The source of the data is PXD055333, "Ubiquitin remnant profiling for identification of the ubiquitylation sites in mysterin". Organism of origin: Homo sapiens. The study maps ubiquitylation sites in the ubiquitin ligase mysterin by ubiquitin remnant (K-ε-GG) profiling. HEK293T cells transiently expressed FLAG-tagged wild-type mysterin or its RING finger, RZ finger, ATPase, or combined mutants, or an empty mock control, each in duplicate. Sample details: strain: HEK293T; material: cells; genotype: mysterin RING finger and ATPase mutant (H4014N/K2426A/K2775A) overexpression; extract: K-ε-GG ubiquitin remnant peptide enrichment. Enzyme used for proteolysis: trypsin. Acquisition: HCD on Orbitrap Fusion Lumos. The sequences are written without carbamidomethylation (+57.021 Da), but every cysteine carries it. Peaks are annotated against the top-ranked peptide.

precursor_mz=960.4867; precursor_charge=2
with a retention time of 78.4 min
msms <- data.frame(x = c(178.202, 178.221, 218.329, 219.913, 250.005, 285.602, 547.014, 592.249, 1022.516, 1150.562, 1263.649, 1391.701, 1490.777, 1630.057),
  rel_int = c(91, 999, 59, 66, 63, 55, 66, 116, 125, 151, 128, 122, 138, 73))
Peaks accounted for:
592.249	y_5
1022.516	y_9
1150.562	y_10
1263.649	y_11
1391.701	y_12
1490.777	y_13
Proposed peptide: GTAEAVQIQFGLINCGNK [fairly high]
Modified residues: only the fixed ones; Theoretical neutral mass: 1918.9571 Da; Precursor error: +0.9 ppm; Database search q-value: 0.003; Source protein: Fascin (FSCN1, Q16658); Protein positions: 5-22; Protein's organism: Homo sapiens; Cleavage: one end was not made by the enzyme; Residues the ladder does not order: G1-A5, F10-I13, N14-K18